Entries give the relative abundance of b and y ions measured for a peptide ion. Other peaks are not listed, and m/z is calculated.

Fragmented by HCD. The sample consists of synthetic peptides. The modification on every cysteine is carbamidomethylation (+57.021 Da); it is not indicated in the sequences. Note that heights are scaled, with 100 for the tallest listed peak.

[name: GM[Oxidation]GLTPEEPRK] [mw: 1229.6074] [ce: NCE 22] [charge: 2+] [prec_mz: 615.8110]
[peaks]
(147.113, 2%) y1
(205.064, 12%) b2
(262.086, 12%) b3
(375.170, 21%) b4
(378.206, 2%) y6++
(400.267, 22%) y3
(428.730, 6%) y7++
(476.217, 40%) b5
(485.272, 1%) y8++
(513.783, 24%) y9++
(529.309, 11%) y4
(587.300, 5%) y10++
(658.352, 2%) y5
(702.313, 4%) b7
(755.405, 100%) y6
(831.355, 8%) b8
(856.452, 46%) y7
(969.536, 3%) y8
(1026.558, 15%) y9

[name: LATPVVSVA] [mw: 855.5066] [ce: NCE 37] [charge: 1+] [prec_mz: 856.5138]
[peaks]
(185.128, 74%) b2
(189.123, 30%) y2
(276.155, 9%) y3
(286.176, 77%) b3
(375.224, 9%) y4
(383.229, 100%) b4
(482.297, 34%) b5
(571.345, 13%) y6
(581.366, 6%) b6

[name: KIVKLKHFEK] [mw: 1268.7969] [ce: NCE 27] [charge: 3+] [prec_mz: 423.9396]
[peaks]
(147.113, 18%) y1
(242.186, 5%) b2
(276.155, 3%) y2
(280.645, 15%) y4++
(341.255, 4%) b3
(344.692, 3%) y5++
(355.768, 4%) b6++
(401.235, 4%) y6++
(423.224, 14%) y3
(465.282, 19%) y7++
(469.350, 6%) b4
(497.832, 3%) b8++
(514.816, 66%) y8++
(560.283, 22%) y4
(562.353, 27%) b9++
(571.358, 100%) y9++
(582.434, 6%) b5
(688.378, 8%) y5
(710.529, 2%) b6
(801.462, 14%) y6
(929.557, 9%) y7
(1028.625, 1%) y8

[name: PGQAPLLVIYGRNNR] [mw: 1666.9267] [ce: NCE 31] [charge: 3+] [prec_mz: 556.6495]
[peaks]
(155.081, 9%) b2
(175.119, 2%) y1
(283.140, 25%) b3
(354.177, 12%) b4
(496.275, 3%) y8++
(552.817, 5%) y9++
(609.359, 4%) y10++
(657.886, 100%) y11++
(677.398, 1%) b7
(693.404, 50%) y12++
(757.434, 30%) y13++
(785.944, 90%) y14++
(892.475, 1%) y7

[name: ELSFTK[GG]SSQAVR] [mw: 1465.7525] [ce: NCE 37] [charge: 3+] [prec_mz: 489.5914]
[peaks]
(175.119, 25%) y1
(243.134, 5%) b2
(274.187, 11%) y2
(345.224, 30%) y3
(445.246, 7%) y7++
(473.283, 24%) y4
(495.770, 7%) y8++
(560.315, 42%) y5
(647.347, 100%) y6
(889.485, 17%) y7
(990.533, 15%) y8